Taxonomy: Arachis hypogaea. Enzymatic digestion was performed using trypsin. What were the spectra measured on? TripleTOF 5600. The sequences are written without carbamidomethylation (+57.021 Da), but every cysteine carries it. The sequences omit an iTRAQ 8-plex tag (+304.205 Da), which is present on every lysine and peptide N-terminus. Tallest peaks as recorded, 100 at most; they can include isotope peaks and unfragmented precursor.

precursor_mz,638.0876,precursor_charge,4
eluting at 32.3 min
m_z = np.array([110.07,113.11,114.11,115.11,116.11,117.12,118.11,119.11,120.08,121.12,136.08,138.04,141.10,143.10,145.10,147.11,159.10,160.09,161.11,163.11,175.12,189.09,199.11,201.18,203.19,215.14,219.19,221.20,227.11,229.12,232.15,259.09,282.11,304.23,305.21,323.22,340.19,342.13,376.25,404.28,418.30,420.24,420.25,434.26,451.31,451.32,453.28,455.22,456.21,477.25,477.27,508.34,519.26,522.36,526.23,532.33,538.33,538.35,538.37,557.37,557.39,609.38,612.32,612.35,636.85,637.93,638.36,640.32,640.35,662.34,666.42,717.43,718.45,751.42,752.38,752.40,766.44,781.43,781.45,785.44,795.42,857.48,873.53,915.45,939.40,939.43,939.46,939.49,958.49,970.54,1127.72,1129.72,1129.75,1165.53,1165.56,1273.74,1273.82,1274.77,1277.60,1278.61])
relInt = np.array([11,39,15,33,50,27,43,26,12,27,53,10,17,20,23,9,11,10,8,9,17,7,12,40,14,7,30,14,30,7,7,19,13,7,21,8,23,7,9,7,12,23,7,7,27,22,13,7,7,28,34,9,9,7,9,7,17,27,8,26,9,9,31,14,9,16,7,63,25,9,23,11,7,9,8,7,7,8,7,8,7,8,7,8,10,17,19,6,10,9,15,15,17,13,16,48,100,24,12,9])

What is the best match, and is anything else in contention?
* DGYPSDPELIYLTDGASK, 0.99

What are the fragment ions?
113.11 = reporter, 114.11 = reporter, 115.11 = reporter, 116.11 = reporter, 117.12 = reporter, 118.11 = reporter, 119.11 = reporter, 121.12 = reporter, 136.08 = Y immonium, 305.21 = tag ion, 420.24 = b1, 451.32 = y1, 477.27 = b2, 538.35 = y2, 609.38 = y3, 612.32 = a3, 640.32 = b3, 666.42 = y4, 781.43 = y5, 939.43 = b6, 1165.53 = b8